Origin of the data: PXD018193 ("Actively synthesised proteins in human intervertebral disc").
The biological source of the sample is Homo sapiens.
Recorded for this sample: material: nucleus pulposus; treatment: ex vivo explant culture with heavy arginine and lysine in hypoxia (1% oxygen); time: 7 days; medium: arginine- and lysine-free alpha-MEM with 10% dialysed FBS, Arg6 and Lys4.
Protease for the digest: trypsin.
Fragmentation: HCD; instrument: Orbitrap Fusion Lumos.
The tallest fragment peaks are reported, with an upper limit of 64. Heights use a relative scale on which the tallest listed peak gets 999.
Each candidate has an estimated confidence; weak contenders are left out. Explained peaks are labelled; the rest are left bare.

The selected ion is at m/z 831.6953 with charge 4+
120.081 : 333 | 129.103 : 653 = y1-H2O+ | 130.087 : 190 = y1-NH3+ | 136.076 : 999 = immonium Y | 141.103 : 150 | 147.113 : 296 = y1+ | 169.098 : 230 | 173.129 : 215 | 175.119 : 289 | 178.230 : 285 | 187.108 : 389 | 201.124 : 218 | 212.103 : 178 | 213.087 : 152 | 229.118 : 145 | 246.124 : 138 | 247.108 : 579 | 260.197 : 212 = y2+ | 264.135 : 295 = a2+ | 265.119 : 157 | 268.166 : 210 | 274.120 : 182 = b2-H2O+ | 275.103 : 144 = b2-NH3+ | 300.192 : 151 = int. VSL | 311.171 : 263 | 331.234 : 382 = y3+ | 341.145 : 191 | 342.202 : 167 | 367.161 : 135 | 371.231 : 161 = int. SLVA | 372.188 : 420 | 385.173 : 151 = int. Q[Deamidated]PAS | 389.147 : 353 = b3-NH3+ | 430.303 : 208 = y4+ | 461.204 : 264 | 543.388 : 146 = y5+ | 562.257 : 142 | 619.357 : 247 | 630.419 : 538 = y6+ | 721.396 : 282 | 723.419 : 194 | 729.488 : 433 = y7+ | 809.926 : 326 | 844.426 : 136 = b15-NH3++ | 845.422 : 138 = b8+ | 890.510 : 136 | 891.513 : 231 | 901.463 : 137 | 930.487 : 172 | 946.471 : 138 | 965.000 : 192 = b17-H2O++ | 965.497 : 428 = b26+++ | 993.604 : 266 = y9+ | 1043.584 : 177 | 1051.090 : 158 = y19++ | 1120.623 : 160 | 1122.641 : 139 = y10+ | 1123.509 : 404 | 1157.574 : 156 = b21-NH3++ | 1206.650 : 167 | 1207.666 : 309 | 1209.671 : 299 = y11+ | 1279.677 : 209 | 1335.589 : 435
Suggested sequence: QYNVGPSVSKYPLRN[Deamidated]LQ[Deamidated]PASEYTVSLVAIK [60%]; QYNVGPSVSKYPLR[Deamidated]N[Deamidated]LQPASEYTVSLVAIK [5%]; none of these [35%]
The site of the modification is ambiguous.
Precursor neutral mass: 3322.752 Da